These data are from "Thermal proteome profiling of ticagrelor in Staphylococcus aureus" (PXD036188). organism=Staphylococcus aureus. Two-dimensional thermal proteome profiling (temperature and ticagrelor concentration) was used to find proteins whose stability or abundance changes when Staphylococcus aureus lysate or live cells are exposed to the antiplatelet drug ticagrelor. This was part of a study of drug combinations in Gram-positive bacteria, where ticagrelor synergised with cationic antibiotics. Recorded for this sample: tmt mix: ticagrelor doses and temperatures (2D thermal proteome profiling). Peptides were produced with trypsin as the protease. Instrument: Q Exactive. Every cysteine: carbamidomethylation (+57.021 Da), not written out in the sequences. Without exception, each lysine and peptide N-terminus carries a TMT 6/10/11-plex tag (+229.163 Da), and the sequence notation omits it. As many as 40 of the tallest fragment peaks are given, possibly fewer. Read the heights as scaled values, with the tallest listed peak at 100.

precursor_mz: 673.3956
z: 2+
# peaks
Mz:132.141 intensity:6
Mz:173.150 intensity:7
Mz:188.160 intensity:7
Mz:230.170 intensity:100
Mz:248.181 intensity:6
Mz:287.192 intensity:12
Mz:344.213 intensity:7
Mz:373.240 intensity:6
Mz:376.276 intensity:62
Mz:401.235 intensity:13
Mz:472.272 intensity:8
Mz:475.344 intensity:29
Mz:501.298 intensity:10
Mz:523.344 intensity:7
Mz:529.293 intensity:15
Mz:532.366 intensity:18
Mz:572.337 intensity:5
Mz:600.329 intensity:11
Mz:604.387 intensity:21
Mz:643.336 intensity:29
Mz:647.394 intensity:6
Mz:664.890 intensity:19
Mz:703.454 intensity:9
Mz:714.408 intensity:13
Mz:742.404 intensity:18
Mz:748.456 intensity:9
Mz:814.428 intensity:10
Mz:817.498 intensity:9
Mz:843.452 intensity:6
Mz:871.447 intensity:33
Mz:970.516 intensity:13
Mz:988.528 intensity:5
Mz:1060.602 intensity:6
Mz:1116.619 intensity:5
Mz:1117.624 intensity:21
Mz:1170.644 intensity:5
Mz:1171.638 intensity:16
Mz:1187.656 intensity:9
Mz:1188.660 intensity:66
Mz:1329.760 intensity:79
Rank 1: GNQNVEVK (99%)
Modified residues: only the fixed ones
Monoisotopic mass: 1344.7767 Da
Precursor mass error: -0.0 ppm
Bonds covered: 7 of 7
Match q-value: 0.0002
Annotated peaks: 230.17 intact tag, 287.19 b1, 373.24 a2, 376.28 y1, 401.24 b2, 475.34 y2, 501.30 a3, 529.29 b3, 604.39 y3, 643.34 b4, 703.45 y4, 714.41 a5, 742.40 b5, 817.50 y5, 843.45 a6, 871.45 b6, 970.52 b7